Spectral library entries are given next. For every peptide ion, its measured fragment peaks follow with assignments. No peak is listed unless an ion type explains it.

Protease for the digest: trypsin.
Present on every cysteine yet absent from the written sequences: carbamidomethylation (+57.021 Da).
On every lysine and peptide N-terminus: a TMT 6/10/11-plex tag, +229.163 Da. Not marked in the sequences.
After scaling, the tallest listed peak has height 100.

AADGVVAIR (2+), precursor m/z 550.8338
157.096 3 int GV
157.132 20 int AI-CO
158.091 15 y(1)-NH3
171.111 5 int VA
175.118 100 y(1)
185.127 9 int AI
187.071 3 int AD
230.169 61 whole tag
244.091 8 int ADG
256.165 7 int GVV
271.177 14 y(2)-NH3
272.123 4 int DGV
273.211 12 a(1)
288.203 4 y(2)
301.208 9 b(1)
342.214 3 y(3)-NH3
372.242 3 b(2)
487.270 15 b(3)
544.291 18 b(4)
614.397 30 y(6)
615.366 12 a(5)
643.360 37 b(5)
714.434 4 a(6)
729.426 6 y(7)
742.429 21 b(6)
800.462 12 y(8)
813.465 20 b(7)
Confidence: 99%

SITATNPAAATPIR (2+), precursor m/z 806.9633
157.107 11 y(1)-H2O
158.091 17 y(1)-NH3
169.095 12 int PA
175.118 100 y(1)
199.105 14 int TP
230.169 63 whole tag
289.206 15 a(1)
317.201 20 b(1)
368.228 46 y(3)-NH3
412.219 9 int PAAAT
430.283 13 b(2)
486.298 9 y(4)
531.326 16 b(3)
602.369 34 b(4)
675.422 9 a(5)
703.415 33 b(5)
796.469 39 y(8)
797.952 20 precursor-H2O^2+
798.458 32 precursor-NH3^2+
817.460 66 b(6)
1011.556 17 y(10)
1012.559 20 y(10) iso1
1056.592 11 b(9)
1082.594 15 y(11)
1183.641 40 y(12)
1296.722 9 y(13)
Confidence: 99%